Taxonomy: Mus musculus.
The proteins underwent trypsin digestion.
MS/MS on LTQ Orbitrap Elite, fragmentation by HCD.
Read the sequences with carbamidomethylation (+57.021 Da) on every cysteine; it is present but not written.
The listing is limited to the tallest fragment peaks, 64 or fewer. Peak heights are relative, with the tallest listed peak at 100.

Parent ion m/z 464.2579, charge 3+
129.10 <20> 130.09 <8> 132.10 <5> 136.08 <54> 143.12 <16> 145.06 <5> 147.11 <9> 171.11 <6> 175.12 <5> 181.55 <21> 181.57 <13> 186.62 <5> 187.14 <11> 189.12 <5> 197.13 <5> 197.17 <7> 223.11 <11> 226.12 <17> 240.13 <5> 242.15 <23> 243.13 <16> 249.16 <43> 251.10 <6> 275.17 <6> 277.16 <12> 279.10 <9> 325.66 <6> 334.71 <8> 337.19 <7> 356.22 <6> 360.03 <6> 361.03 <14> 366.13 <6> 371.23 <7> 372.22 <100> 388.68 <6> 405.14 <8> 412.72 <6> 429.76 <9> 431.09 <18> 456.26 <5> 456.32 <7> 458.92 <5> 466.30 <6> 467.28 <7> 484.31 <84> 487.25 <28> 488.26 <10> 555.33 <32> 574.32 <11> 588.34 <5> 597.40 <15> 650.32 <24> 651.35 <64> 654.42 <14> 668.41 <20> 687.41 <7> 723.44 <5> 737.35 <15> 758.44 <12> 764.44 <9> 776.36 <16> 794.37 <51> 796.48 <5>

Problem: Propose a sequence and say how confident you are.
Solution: KIELLGSYDPQK (confidence 99%)

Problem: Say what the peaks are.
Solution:
129.10: y1-H2O
130.09: y1-NH3
136.08: Imm-Y
143.12: int(LG-CO)
145.06: int(GS)
147.11: y1
171.11: int(LG)
186.62: y3++
223.11: int(SY-CO)
226.12: int(PQ)
243.13: int(IE)
251.10: int(SY)
275.17: y2
279.10: int(YD)
325.66: y5++
356.22: int(IEL)
366.13: int(SYD)
371.23: b3
372.22: y3
388.68: y7-H2O++
466.30: b4-H2O
467.28: b4-NH3
484.31: b4
487.25: y4
597.40: b5
650.32: y5
654.42: b6
723.44: b7-H2O
737.35: y6
776.36: y7-H2O
794.37: y7

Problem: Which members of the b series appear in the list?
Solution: b3, b4, b5 and b6.